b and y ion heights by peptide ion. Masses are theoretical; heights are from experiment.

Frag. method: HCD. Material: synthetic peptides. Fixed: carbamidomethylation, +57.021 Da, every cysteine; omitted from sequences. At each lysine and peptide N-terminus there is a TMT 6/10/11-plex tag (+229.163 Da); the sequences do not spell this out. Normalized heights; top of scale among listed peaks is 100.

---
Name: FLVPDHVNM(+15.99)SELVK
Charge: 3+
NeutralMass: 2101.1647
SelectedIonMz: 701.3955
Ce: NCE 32
x: [376.28,377.24,469.77,475.34,490.32,519.30,576.32,588.43,589.39,649.84,693.36,708.87]
I: [59,23,75,39,56,12,14,27,100,3,2,1]
annotation: ["y1","b1","b6^2","y2","b2","b7^2","b8^2","y3","b3","b9^2","b10^2","y10^2"]

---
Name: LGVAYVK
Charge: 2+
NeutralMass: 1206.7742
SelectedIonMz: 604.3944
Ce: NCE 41
x: [343.25,376.28,400.28,475.34,499.34,570.38,638.41,709.44,733.44,808.51,832.51,865.53]
I: [52,100,94,55,81,81,50,57,60,11,20,39]
annotation: ["b1","y1","b2","y2","b3","b4","y3","y4","b5","y5","b6","y6"]

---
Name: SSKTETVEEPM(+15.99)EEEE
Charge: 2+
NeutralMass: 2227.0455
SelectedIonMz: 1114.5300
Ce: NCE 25
x: [148.06,317.20,535.19,596.35,660.87,725.40,761.49,773.92,779.28,847.44,862.54,908.32,911.96,976.48,991.58,1037.36,1041.00,1136.43,1191.70,1237.48,1320.74,1449.78]
I: [1,3,3,3,7,27,5,5,100,17,3,15,41,66,9,8,82,3,18,3,17,39]
annotation: ["y1","b1","y4","b7^2","b8^2","b9^2","b3","b10^2","y6","b11^2","b4","y7","b12^2","b13^2","b5","y8","b14^2","y9","b7","y10","b8","b9"]

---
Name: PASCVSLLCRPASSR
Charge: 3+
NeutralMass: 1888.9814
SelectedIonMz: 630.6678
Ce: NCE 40
x: [175.12,259.14,262.15,337.19,349.18,398.26,420.22,473.75,485.29,517.27,573.81,623.34,645.32,673.37,687.37,703.36,744.39,746.87,782.39,831.42,858.44,944.51,1057.59,1146.60]
I: [100,4,8,3,4,20,7,5,25,78,6,7,52,11,8,5,27,11,11,69,26,19,8,6]
annotation: ["y1","y5^2","y2","y6^2","y3","b2","y4","y8^2","b3","y5","y10^2","y11^2","b4","y6","b10^2","y12^2","b5","y13^2","y14^2","b6","b14^2","b7","b8","y10"]

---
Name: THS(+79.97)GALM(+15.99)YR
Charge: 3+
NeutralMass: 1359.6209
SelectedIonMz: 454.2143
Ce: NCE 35
x: [175.12,234.64,299.65,318.14,331.22,335.17,338.18,346.65,382.17,438.71,468.28,485.22,598.30,669.34,726.36,763.33]
I: [69,100,18,50,82,5,80,72,54,8,69,74,77,25,23,8]
annotation: ["y1","b2^2","y4^2","b3^2","b1","y5^2","y2","b4^2","b5^2","b6^2","b2","y3","y4","y5","y6","b5"]

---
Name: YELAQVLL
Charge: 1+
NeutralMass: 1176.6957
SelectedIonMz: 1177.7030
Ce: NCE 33
x: [393.23,522.28,635.36,706.40,834.46,933.52,1046.61]
I: [16,52,47,55,100,57,24]
annotation: ["b1","b2","b3","b4","b5","b6","b7"]

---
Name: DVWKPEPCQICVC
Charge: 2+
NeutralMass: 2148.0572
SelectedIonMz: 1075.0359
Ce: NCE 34
x: [179.05,278.12,345.20,438.15,444.27,551.23,607.35,630.34,655.88,735.89,799.92,856.47,936.48,986.02,987.60,1084.66,1162.47,1213.70,1470.78,1519.73,1598.84]
I: [48,15,92,12,60,4,87,36,13,43,100,35,16,6,66,2,5,26,2,3,5]
annotation: ["y1","y2","b1","y3","b2","y4","b6^2","b3","b7^2","b8^2","b9^2","b10^2","b11^2","b12^2","b4","b5","y9","b6","b8","y10","b9"]